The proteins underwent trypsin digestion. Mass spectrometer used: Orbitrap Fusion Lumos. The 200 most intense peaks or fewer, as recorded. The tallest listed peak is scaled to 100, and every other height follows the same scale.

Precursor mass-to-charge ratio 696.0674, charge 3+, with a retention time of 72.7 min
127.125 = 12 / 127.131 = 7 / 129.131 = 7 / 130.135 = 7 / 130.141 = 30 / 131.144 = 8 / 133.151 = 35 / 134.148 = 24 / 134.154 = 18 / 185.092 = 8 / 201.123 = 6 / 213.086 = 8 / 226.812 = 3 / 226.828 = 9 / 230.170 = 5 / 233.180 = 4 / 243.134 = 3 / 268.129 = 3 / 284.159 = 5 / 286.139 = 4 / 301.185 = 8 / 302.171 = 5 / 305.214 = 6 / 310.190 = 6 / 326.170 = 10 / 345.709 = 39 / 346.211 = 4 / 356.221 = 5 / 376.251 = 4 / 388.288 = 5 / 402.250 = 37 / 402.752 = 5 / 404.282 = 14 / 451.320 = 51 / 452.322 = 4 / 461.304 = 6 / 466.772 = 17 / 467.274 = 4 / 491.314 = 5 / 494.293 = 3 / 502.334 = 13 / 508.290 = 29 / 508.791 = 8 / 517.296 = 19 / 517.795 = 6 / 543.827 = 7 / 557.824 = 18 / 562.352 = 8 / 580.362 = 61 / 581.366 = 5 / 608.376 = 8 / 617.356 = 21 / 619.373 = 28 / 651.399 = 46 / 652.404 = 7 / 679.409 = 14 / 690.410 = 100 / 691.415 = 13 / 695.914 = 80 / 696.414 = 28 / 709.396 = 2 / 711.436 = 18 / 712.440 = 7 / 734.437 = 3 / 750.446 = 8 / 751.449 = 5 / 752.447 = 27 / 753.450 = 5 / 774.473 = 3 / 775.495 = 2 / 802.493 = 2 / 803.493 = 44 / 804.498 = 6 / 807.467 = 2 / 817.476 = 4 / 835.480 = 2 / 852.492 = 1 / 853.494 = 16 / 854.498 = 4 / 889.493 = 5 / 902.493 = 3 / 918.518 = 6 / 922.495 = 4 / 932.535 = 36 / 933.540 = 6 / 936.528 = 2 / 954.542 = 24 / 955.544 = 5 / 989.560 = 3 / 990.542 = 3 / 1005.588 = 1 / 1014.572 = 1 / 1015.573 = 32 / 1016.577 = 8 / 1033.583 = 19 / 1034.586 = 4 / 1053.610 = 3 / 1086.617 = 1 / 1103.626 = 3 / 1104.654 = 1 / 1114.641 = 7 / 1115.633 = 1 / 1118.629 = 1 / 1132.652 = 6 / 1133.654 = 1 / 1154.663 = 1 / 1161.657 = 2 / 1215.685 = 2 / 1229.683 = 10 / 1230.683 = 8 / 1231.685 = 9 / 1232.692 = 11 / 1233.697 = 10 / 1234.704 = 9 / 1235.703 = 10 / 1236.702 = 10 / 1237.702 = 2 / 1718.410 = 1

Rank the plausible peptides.
(+304.21)-VSQALETVTTTAEK(+304.21)
Certainty: high

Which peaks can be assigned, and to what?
{"127.125": "reporter", "127.131": "reporter", "129.131": "reporter", "130.135": "reporter", "130.141": "reporter", "131.144": "reporter", "133.151": "reporter", "134.148": "reporter", "134.154": "reporter", "201.123": "internal TV", "243.134": "internal LE", "284.159": "internal TVT-H2O", "302.171": "internal TVT", "305.214": "tag ion", "404.282": "b1", "451.320": "y1", "452.322": "y1 isotope", "491.314": "b2", "562.352": "y2-H2O", "580.362": "y2", "581.366": "y2 isotope", "619.373": "b3", "651.399": "y3", "652.404": "y3 isotope", "690.410": "b4", "691.415": "b4 isotope", "734.437": "y4-H2O", "752.447": "y4", "753.450": "y4 isotope", "775.495": "a5", "803.493": "b5", "804.498": "b5 isotope", "835.480": "y5-H2O", "853.494": "y5", "854.498": "y5 isotope", "932.535": "b6", "933.540": "b6 isotope", "936.528": "y6-H2O", "954.542": "y6", "955.544": "y6 isotope", "1005.588": "a7", "1015.573": "b7-H2O", "1016.577": "b7-H2O isotope", "1033.583": "b7", "1034.586": "b7 isotope", "1053.610": "y7", "1104.654": "a8", "1114.641": "b8-H2O", "1132.652": "b8", "1133.654": "b8 isotope", "1154.663": "y8", "1215.685": "b9-H2O"}
Looks chimeric with: (+304.21)-ALGIDDTLIR, 2+, precursor 695.91. Ions: y4 502.334, b5 774.473, b6 889.493, y8 902.493, b7 990.542, b8 1103.626